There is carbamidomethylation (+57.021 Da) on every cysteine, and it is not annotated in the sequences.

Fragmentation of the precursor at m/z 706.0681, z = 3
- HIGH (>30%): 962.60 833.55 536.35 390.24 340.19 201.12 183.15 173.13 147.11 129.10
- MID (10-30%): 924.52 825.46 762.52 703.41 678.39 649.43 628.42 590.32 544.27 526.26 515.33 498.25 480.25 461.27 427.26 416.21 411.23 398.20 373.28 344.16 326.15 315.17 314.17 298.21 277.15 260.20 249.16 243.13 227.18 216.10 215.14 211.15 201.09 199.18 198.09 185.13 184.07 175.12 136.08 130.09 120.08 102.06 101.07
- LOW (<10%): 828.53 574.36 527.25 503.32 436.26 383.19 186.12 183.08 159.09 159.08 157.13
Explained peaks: 101.07: immonium Q; 102.06: immonium E; 129.10: y1-H2O; 130.09: y1-NH3; 136.08: immonium Y; 147.11: y1; 157.13: int AL-CO; 159.08: int AS; 173.13: a2; 183.08: int EA-H2O; 183.15: int PL-CO; 185.13: int AL; 198.09: int NT-H2O; 199.18: int LI-CO; 201.09: int EA; 201.12: b2; 211.15: int PL; 215.14: int LE-CO; 216.10: int NT; 227.18: int LI; 243.13: int LE; 249.16: int IY-CO; 260.20: y2; 277.15: int IY; 298.21: int ALI; 314.17: int LEA; 315.17: b3; 326.15: int NTQ-H2O; 340.19: int PLE; 344.16: int NTQ; 373.28: y3; 390.24: int LIY; 398.20: b4-H2O; 411.23: int PLEA; 416.21: b4; 461.27: int ALIY; 498.25: int PLEAS; 503.32: int LIYL; 526.26: b5-H2O; 527.25: b5-NH3; 536.35: y4; 544.27: b5; 649.43: y5; 762.52: y6; 833.55: y7; 962.60: y8
Candidates, best first:
  SLNTQPLEASIEALIYLLK (firm, 99%)
Monoisotopic mass: 2115.1827 Da; Error: -0.1 ppm; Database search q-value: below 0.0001; From protein: Translation initiation factor eIF2B subunit beta (NCU08952, Q1K6L3); Position in protein: 18-36; Protein's organism: Neurospora crassa; Order not fixed by the main ion series: S1-L2, P6-I11

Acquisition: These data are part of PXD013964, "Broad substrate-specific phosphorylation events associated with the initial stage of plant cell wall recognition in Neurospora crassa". This sample is of Neurospora crassa origin. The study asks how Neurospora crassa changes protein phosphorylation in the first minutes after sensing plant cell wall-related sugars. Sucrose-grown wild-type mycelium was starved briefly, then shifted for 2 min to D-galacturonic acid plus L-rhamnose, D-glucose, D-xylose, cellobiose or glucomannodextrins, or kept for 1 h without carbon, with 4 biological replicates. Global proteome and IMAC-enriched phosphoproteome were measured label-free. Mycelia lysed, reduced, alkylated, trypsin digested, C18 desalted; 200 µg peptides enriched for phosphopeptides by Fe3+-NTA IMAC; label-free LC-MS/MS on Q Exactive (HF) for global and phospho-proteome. Recorded for this sample: strain: FGSC 2489; genotype: wild type; medium: Vogel's salts, pre-grown on 2% sucrose; treatment: D-xylose; dose: 2 mM; time: 2 minute. Enzyme used for proteolysis: trypsin.